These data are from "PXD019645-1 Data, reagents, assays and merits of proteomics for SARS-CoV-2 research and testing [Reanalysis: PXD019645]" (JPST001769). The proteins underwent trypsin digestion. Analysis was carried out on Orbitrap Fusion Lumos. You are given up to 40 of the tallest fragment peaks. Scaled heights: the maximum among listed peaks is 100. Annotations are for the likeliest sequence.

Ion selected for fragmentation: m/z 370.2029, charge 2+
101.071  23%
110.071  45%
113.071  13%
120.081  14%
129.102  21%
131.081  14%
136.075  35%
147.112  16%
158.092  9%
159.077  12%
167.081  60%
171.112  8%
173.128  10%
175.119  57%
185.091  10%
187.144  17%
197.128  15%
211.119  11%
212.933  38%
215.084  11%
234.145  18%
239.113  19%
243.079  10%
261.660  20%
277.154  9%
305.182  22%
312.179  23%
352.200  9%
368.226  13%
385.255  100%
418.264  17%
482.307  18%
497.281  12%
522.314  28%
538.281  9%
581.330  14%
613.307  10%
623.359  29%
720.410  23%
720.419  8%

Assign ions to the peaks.
147.112 y1 +K, 234.145 y2 +S, 305.182 y3 +A, 418.264 y4 +L, 581.330 y5 +Y, 159.077 b2 +GT, 129.102 y1-H2O, 131.081 a2, 136.075 Y immonium

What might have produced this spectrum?
* GTYLASK (almost certain)

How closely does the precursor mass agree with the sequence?
Calculated m/z: 370.2029; error: +0.1 ppm.

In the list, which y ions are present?
y1, y2, y3, y4 and y5.